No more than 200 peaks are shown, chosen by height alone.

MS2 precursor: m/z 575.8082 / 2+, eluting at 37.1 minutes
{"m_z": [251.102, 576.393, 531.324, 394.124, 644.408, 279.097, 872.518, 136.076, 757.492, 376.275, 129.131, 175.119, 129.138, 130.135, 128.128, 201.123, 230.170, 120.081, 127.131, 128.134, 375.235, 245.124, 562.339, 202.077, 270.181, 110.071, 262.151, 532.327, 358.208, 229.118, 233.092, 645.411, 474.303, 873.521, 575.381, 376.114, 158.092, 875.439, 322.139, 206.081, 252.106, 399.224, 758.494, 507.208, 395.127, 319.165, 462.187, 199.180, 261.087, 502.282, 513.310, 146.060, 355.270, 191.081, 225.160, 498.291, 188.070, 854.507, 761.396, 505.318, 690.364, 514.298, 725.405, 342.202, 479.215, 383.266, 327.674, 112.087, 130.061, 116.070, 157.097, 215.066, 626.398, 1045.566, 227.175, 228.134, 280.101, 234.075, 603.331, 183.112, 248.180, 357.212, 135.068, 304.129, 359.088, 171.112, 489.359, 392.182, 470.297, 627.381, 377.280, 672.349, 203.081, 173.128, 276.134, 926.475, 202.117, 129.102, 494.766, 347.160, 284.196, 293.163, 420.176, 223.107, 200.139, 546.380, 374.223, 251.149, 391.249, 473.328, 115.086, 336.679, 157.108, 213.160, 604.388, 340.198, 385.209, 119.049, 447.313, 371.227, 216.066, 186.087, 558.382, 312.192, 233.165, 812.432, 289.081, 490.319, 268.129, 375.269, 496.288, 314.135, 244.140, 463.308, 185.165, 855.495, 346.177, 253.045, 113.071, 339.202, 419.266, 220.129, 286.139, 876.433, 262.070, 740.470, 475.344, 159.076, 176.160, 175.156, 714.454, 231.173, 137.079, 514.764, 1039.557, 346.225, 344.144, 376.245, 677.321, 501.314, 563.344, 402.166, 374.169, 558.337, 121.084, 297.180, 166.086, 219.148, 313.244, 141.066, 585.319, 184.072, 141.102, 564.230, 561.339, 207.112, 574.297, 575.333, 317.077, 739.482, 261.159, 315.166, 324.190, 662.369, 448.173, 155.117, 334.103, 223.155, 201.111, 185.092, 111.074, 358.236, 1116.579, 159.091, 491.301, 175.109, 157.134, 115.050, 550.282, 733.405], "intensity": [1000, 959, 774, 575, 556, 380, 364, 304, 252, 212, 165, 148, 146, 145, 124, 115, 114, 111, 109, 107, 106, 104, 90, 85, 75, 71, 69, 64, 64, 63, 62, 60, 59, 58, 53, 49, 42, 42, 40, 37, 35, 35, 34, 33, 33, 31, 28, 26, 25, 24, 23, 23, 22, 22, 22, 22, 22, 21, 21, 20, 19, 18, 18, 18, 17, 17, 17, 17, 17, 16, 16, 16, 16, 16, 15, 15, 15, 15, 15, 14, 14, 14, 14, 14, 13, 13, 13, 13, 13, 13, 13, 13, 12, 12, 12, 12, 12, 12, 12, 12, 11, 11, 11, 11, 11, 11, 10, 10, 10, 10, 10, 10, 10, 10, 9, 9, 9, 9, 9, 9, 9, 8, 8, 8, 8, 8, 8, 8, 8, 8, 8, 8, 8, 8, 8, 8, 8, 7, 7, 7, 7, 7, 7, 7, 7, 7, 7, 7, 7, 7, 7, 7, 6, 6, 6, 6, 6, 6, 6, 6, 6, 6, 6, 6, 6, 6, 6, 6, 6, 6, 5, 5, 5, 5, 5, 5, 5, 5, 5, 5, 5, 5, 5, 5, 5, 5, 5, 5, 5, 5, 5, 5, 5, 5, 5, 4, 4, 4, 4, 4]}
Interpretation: DYDLLGVISR
Certainty: 99%
Also possible: none close
Mass error: -1.0 ppm; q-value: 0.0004; Neutral mass: 1149.602 Da; Stretches of unproven order: D1-Y2
Interpreted peaks: 251.102 is a2; 531.324 is y5; 394.124 is b3; 644.408 is y6; 279.097 is b2; 872.518 is y8; 136.076 is imm. Y; 757.492 is y7; 129.131 is reporter; 175.119 is y1; 129.138 is reporter; 130.135 is reporter; 128.128 is reporter; 201.123 is internal IS; 127.131 is reporter; 128.134 is reporter; 375.235 is y3; 245.124 is y2-NH3; 270.181 is internal LGV; 262.151 is y2; 532.327 is y5 isotope; 358.208 is y3-NH3; 229.118 is internal DL; 645.411 is y6 isotope; 474.303 is y4; 873.521 is y8 isotope; 376.114 is b3-H2O; 158.092 is y1-NH3; 252.106 is a2 isotope; 399.224 is internal DLLG; 758.494 is y7 isotope; 507.208 is b4; 395.127 is b3 isotope; 199.180 is internal LL-CO; 261.087 is b2-H2O; 513.310 is y5-H2O; 854.507 is y8-H2O; 514.298 is y5-NH3; 342.202 is internal DLL; 479.215 is a4; 383.266 is internal LLGV; 112.087 is imm. R-NH3; 157.097 is internal GV; 626.398 is y6-H2O; 227.175 is internal LL; 280.101 is b2 isotope; 183.112 is internal IS-H2O; 357.212 is internal GVIS; 171.112 is internal LG; 392.182 is internal YDL; 627.381 is y6-NH3; 173.128 is internal IS-CO; 129.102 is internal GV-CO; 284.196 is internal LLG; 157.108 is y1-H2O; 213.160 is internal VI; 244.140 is y2-H2O; 185.165 is internal VI-CO; 855.495 is y8-NH3; 740.470 is y7-NH3; 137.079 is imm. Y isotope; 739.482 is y7-H2O

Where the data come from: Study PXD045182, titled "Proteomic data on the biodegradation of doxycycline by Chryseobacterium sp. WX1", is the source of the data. Origin (species): Chryseobacterium sp. P567. Experimental condition: strain: WX1; material: cells; time: 24 h; medium: doxycycline degradation medium. Proteins were cut into peptides with trypsin. The peptide ions were fragmented by HCD; the mass spectrometer was Orbitrap Exploris 480.